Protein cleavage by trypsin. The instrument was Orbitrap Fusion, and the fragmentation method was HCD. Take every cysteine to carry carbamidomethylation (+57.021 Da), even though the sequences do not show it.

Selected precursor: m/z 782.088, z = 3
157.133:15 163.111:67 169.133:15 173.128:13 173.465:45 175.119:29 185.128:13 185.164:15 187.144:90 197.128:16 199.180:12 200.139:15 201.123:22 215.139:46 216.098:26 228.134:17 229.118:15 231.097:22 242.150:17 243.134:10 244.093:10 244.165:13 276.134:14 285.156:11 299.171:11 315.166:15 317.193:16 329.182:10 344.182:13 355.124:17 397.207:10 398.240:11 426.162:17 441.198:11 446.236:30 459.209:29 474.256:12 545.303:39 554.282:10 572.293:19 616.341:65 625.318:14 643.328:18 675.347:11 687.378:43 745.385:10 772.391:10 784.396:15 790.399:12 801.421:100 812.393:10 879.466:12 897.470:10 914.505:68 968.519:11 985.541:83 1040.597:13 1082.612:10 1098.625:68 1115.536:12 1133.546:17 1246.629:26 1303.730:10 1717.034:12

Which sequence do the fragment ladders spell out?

With m/z 782.088 and charge 3+, the precursor has a neutral mass of 2343.242 Da.

For the y series, read from the C-terminus and start from water plus a proton (19.018):
y1 175.119: +156.101 = R
y3 317.193: +142.074 = tentatively A + A
y4 446.236: +129.043 = E
y5 545.303: +99.067 = V
y6 616.341: +71.038 = A
y7 687.378: +71.037 = A
y8 801.421: +114.043 = N
y9 914.505: +113.084 = L/I
y10 985.541: +71.036 = A
y11 1098.625: +113.084 = L/I
Delta mass, final y ion to intact peptide (MH+): 1245.62 = an unassigned stretch

Start at 1.007 (a proton) and follow the b series from the N-terminus:
b2 215.139: +214.132 = a gap that could be L/I + T
b3 344.182: +129.043 = E
b4 459.209: +115.027 = D
b5 572.293: +113.084 = L/I
b6 643.328: +71.035 = A
b7 790.399: +147.071 = F
b ion 1133.546: +343.147 = an unassigned stretch
b ion 1246.629: +113.083 = L/I

These singly charged ions give only part of the sequence: <gap 214.132>EDLAF<gap 343.147>LLALNAAVE<gap 142.074>R. Read L as L or I.

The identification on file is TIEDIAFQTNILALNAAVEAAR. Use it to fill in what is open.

TI weighs 214.132, for the gap of 214.132.
QTN weighs 343.149, for the gap of 343.147.
AA weighs 142.074, for the gap of 142.074.
The whole peptide comes to 2343.243 Da, against 2343.242 measured.

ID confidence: 0.99
Ion assignments: 175.119 [y1], 317.193 [y3], 446.236 [y4], 545.303 [y5], 616.341 [y6], 687.378 [y7], 801.421 [y8], 914.505 [y9], 985.541 [y10], 1098.625 [y11], 215.139 [b2], 344.182 [b3], 459.209 [b4], 572.293 [b5], 643.328 [b6], 790.399 [b7], 1133.546 [b10], 1246.629 [b11], 784.396 [y8-17], 897.470 [y9-17], 968.519 [y10-17], 197.128 [b2-18], 441.198 [b4-18], 554.282 [b5-18], 625.318 [b6-18], 772.391 [b7-18], 1115.536 [b10-18], 187.144 [a2], 157.133 [int IA-28], 185.128 [int IA], 200.139 [int NI-28], 201.123 [int DI-28], 216.098 [int TN], 228.134 [int NI], 229.118 [int DI], 242.150 [int AAV], 243.134 [int IE], 276.134 [int FQ], 299.171 [int ALN], 329.182 [int TNI]